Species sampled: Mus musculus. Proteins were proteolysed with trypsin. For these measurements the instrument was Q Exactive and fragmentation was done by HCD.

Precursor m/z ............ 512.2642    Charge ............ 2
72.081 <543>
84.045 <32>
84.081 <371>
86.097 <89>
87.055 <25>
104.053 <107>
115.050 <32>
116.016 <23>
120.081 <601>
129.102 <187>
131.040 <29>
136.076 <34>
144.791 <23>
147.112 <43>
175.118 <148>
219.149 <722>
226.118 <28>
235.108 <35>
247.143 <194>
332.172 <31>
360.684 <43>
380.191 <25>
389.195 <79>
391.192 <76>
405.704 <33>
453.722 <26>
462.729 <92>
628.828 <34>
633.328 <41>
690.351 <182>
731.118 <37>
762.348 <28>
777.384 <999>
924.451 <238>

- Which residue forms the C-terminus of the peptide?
  The residue is arginine (R).

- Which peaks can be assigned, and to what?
  m/z 175.12: y1 +R
m/z 690.35: y5
m/z 777.38: y6 +S
m/z 389.20: y6 2+
m/z 924.45: y7 +F
m/z 462.73: y7 2+
m/z 247.14: b2 +VF
m/z 391.19: b4 +SG
m/z 633.33: b5 +K(gg)
m/z 360.68: b6 2+ +S
m/z 380.19: y6-H2O 2+
m/z 453.72: y7-H2O 2+
m/z 219.15: a2
m/z 235.11: int. FS
m/z 72.08: imm. V
m/z 84.05: imm. E-H2O
m/z 120.08: imm. F

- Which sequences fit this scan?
  VFSGK(gg)SER
Match confidence: 99%

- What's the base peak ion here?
  Ion: y6. m/z: 777.384. Corresponds to the last 6 residues (SGKSER), charge 1+.

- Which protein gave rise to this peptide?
  Heterogeneous nuclear ribonucleoprotein L (Hnrnpl, Q8R081), residues 531 to 538.